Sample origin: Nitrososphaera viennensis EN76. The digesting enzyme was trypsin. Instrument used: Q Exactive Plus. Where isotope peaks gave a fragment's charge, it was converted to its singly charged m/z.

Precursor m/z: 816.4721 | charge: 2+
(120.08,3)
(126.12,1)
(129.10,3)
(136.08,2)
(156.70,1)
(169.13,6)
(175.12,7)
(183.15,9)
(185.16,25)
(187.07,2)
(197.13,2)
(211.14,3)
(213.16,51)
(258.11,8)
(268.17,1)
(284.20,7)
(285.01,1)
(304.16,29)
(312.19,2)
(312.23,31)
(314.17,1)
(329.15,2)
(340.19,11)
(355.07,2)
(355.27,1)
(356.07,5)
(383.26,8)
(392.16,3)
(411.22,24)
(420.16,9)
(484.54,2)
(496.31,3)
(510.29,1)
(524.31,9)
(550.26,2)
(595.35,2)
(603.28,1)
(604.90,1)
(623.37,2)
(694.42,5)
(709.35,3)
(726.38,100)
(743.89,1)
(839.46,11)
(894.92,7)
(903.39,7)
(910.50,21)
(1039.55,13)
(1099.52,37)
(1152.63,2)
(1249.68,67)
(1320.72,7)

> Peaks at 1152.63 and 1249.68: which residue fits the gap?
The difference is 97.05, which corresponds to proline (P), residue mass 97.05.

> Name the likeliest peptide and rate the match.
VIVAPLEAIPPIDER (confidence 0.99)

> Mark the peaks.
175.12: y1, 183.15: int PL-CO, 185.16: a2, 211.14: int PL, 213.16: b2, 268.17: int VAP, 284.20: int IVA, 304.16: y2, 312.23: b3, 314.17: int LEA, 340.19: int PLE, 355.27: a4, 383.26: b4, 411.22: y7-H2O++, 524.31: int PLEAI, 709.35: y6-NH3, 726.38: y6, 839.46: y7, 910.50: y8, 1039.55: y9, 1152.63: y10, 1249.68: y11, 1320.72: y12

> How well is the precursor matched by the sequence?
The calculated value is m/z 816.4720, and the resulting error is +0.1 ppm.

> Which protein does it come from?
AAA family ATPase, CDC48 subfamily protein (cdc48-6, A0A060HU21), residues 97 to 111.

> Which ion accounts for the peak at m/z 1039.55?
The ion observed at m/z 1039.55 is y9. It represents the last 9 residues (EAIPPIDER), charge 1+.